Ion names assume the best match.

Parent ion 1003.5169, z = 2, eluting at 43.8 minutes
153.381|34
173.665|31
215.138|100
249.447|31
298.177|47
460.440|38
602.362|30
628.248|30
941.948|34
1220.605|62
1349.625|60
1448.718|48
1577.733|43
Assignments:
- y5+, 602.362
- y11+, 1220.605
- y13+ +VE, 1448.718
- b2+ +TI, 215.138
- b3-H2O+, 298.177
Peptide matches: {"TITLEVESSDTIDNVKNK": "toss-up"}

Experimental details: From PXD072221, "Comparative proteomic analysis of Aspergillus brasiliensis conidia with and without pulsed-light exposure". The sample was taken from Aspergillus brasiliensis CBS 101740. Recorded for this sample: strain: CBS 101740; material: conidia; treatment: untreated control; dose: 0 J/cm2. Digestion of the proteins employed trypsin. Acquisition instrument: Q Exactive HF.